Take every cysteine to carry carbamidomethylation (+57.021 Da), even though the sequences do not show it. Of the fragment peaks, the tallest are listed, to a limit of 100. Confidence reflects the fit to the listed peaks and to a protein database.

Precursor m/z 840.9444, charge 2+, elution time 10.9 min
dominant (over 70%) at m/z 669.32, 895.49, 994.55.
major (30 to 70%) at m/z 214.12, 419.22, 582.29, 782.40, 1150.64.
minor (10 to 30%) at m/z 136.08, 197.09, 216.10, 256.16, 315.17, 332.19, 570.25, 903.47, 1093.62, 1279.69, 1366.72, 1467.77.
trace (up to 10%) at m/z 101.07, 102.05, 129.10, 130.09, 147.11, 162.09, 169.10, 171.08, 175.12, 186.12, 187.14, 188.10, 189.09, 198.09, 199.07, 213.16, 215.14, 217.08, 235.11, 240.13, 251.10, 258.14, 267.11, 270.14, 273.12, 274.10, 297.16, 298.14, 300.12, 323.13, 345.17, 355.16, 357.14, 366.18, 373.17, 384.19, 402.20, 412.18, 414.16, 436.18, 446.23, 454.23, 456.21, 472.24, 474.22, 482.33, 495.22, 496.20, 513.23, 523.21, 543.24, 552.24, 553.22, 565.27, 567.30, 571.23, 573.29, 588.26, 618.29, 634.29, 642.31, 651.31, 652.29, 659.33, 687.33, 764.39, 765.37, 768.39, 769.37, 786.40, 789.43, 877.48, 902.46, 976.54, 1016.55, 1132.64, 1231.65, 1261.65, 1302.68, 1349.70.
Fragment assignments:
147.11,y1 +K
332.19,y3 +GQ
419.22,y4 +S
582.29,y5 +Y
669.32,y6 +S
782.40,y7 +L
895.49,y8 +L
994.55,y9 +V
1093.62,y10 +V
1150.64,y11 +G
1279.69,y12 +E
1366.72,y13 +S
1467.77,y14 +T
214.12,b2 +VN
315.17,b3 +T
402.20,b4 +S
588.26,b6 +EG
687.33,b7 +V
786.40,b8 +V
1349.70,b13
129.10,y1-H2O
130.09,y1-NH3
258.14,y2-NH3
565.27,y5-NH3
651.31,y6-H2O
652.29,y6-NH3
764.39,y7-H2O
765.37,y7-NH3
877.48,y8-H2O
976.54,y9-H2O
1132.64,y11-H2O
197.09,b2-NH3
297.16,b3-H2O
298.14,b3-NH3
384.19,b4-H2O
513.23,b5-H2O
570.25,b6-H2O
571.23,b6-NH3
768.39,b8-H2O
769.37,b8-NH3
186.12,a2
659.33,a7
171.08,int. TS-H2O
188.10,int. NT-CO
189.09,int. TS
198.09,int. NT-H2O
199.07,int. SE-H2O
213.16,int. VL
216.10,int. NT
217.08,int. SE
251.10,int. SY
256.16,int. GVV
273.12,int. SGQ
274.10,int. SEG
373.17,int. SEGV
436.18,int. YSGQ
101.07,imm(Q)
102.05,imm(E)
136.08,imm(Y)
Matches: {"VNTSEGVVLLSYSGQK": 0.99}
Calculated mass: 1679.8730 Da
Backbone bonds with an ion: 13 of 15
Order not fixed by the main ion series: V1-N2, G14-Q15

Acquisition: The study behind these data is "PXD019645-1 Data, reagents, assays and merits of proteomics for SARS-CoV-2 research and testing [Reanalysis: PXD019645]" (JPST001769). The peptides result from digestion with trypsin. The mass spectrometer used for acquisition was Orbitrap Fusion Lumos.